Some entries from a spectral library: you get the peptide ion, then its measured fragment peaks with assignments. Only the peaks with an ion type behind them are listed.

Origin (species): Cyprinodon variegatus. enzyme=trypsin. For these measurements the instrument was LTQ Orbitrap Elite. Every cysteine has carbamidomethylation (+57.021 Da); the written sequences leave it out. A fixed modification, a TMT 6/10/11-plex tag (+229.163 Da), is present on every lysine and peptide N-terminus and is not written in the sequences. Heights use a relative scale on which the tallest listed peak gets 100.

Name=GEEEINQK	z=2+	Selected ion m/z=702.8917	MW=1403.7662
idx	mz	INTENSITY	assignment
1	102.055	3	immonium E
2	230.170	100	tag ion
3	259.197	4	a1
4	287.192	6	b1
5	376.276	32	y1
6	388.240	10	a2
7	416.236	11	b2
8	487.307	5	y2-17
9	504.334	17	y2
10	517.282	9	a3
11	545.276	17	b3
12	618.377	22	y3
13	646.324	24	a4
14	674.319	53	b4
15	731.458	6	y4
16	759.409	17	a5
17	787.403	14	b5
18	860.499	4	y5
19	873.450	4	a6
20	901.444	14	b6
21	1029.504	7	b7
Est. probability: 99%

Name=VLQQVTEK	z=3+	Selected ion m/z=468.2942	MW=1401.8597
idx	mz	INTENSITY	assignment
1	101.070	29	immonium Q
2	102.055	5	immonium E
3	230.170	63	tag ion
4	301.244	25	a1
5	329.239	77	b1
6	376.276	38	y1
7	414.327	7	a2
8	442.323	100	b2
9	487.309	11	y2-18
10	505.318	43	y2
11	542.386	15	a3
12	570.381	73	b3
13	606.366	88	y3
14	670.443	13	a4
15	698.440	28	b4
16	705.433	8	y4
17	797.507	5	b5
Est. probability: 99%

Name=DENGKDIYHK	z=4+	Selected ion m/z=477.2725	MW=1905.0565
idx	mz	INTENSITY	assignment
1	110.071	13	immonium H
2	136.076	15	immonium Y
3	230.170	24	tag ion
4	301.129	1	int. YH
5	345.197	4	b1
6	376.276	26	y1
7	446.244	1	a2
8	474.240	7	b2
9	513.335	34	y2
10	530.312	2	int. GKD
11	550.785	2	b6-17^2
12	588.283	2	b3
13	645.302	2	b4
14	676.400	5	y3
15	974.562	4	a5
16	985.536	5	b5-17
17	1002.563	9	b5
18	1117.588	100	b6
19	1202.673	4	a7
20	1230.677	6	b7
21	1365.739	5	a8
22	1393.738	4	b8
Est. probability: 99%

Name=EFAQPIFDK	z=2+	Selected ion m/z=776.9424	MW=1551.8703
idx	mz	INTENSITY	assignment
1	120.081	11	immonium F
2	230.170	100	tag ion
3	331.218	38	a1
4	358.211	9	int. PIF
5	359.213	59	b1
6	376.276	62	y1
7	478.287	21	a2
8	491.304	20	y2
9	506.281	68	b2
10	549.325	16	a3
11	577.318	61	b3
12	638.372	30	y3
13	677.382	31	a4
14	705.376	62	b4
15	848.508	56	y5
Est. probability: 99%